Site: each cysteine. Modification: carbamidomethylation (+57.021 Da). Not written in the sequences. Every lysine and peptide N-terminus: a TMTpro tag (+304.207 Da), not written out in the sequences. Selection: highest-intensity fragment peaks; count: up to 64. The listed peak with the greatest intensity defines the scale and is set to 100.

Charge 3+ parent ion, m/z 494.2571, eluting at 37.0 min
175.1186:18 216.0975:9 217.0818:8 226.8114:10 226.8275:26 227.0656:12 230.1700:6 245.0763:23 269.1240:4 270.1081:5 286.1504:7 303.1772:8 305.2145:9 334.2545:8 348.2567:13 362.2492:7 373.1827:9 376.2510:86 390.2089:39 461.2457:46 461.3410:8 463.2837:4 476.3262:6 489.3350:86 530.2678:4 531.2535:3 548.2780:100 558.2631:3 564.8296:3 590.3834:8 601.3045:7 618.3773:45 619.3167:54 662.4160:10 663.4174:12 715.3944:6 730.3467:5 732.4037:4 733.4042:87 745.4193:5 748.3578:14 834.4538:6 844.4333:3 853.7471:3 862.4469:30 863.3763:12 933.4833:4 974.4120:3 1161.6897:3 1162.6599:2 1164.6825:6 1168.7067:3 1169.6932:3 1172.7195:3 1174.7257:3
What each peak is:
m/z 175.1186: y1 +R
m/z 303.1772: y2 +Q
m/z 390.2089: y3 +S
m/z 461.2457: y4 +A
m/z 548.2780: y5 +S
m/z 619.3167: y6 +A
m/z 748.3578: y7 +E
m/z 863.3763: y8 +D
m/z 376.2510: b1 +A
m/z 489.3350: b2 +I
m/z 618.3773: b3 +E
m/z 733.4042: b4 +D
m/z 862.4469: b5 +E
m/z 933.4833: b6 +A
m/z 286.1504: y2-NH3
m/z 373.1827: y3-NH3
m/z 530.2678: y5-H2O
m/z 531.2535: y5-NH3
m/z 601.3045: y6-H2O
m/z 730.3467: y7-H2O
m/z 974.4120: y9-H2O
m/z 715.3944: b4-H2O
m/z 844.4333: b5-H2O
m/z 348.2567: a1
m/z 461.3410: a2
m/z 590.3834: a3
m/z 834.4538: a5
m/z 216.0975: internal SQ
m/z 217.0818: internal ED-CO
m/z 227.0656: internal ED-H2O
m/z 245.0763: internal ED
m/z 305.2145: intact tag
ID: AIEDEASASQR (99%)
PTMs: only the fixed ones; Mass error: +0.3 ppm; Bonds covered: 10 of 10; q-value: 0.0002; Protein match: Chromosome partition protein Smc (smc, Q6MNS9); Neutral mass: 1479.749 Da

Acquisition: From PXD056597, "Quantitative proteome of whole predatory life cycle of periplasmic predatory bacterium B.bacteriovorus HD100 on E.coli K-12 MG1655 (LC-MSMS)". This sample is of Bdellovibrio bacteriovorus HD100 origin. Recorded for this sample: strain: HD100 and K-12 MG1655; material: cell pellet; genotype: wild type; medium: Ca/HEPES buffer. Protease used: trypsin. Instrument: Orbitrap Fusion Lumos.